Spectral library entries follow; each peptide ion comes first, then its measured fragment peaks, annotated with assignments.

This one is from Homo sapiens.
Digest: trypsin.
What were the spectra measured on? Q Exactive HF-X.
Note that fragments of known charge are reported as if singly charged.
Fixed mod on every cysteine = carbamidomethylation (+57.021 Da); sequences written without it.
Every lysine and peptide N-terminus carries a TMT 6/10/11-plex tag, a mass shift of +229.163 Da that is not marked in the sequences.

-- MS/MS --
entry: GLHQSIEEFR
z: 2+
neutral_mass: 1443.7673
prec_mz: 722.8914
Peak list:
110.071(896) "H immonium"
112.087(348) "R-NH3 immonium"
120.081(505) "F immonium"
158.092(834) "y1-NH3"
175.119(2510) "y1"
213.528(449)
230.170(2939) "cleaved tag"
266.125(333) "internal HQ"
287.191(1536) "b1"
305.161(848) "y2-NH3"
322.188(3953) "y2"
372.281(1213) "a2"
376.276(356)
400.276(1626) "b2"
451.230(901) "y3"
509.340(714) "a3"
537.335(1704) "b3"
562.301(508) "b8^2+"
665.394(1698) "b4"
713.886(345) "precursor-H2O^2+"
734.415(1136) "b5-H2O"
752.426(3140) "b5"
780.389(776) "y6"
837.514(623) "a6"
847.500(692) "b6-H2O"
865.512(323) "b6"
908.447(778) "y7"
994.553(1818) "b7"
1045.506(1370) "y8"
1123.595(989) "b8"
1215.611(645)
1269.623(633)
1272.632(379)
1286.648(1445)
1288.650(6118)
1401.826(818)
1427.823(374)
1444.775(10000) "precursor"
1444.861(975)
2010.047(320)
Chance of being right: 0.99

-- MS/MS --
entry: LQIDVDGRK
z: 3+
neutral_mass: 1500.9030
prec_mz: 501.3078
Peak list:
101.071(504) "Q immonium"
102.055(442)
110.071(2487)
116.070(817)
136.076(427)
175.119(1826)
186.153(416)
230.170(8765) "cleaved tag"
232.140(1614)
248.181(891)
315.259(862) "a1"
343.254(1818) "b1"
376.275(2896) "y1"
387.249(519)
387.751(624)
431.269(941)
435.281(466)
444.302(604)
471.313(2515) "b2"
561.356(418)
572.371(966) "y3-NH3"
584.396(606) "b3"
589.398(10000) "y3"
601.321(643)
672.898(1083)
699.424(3474) "b4"
803.493(2905) "y5"
845.476(424)
847.483(494)
913.520(667) "b6"
914.521(1039)
944.579(494)
1002.605(4275)
1116.693(493)
1145.654(1479)
1159.663(653) "y8"
1345.839(554)
1346.795(2323)
1348.850(968)
1503.974(2573)
Chance of being right: 0.99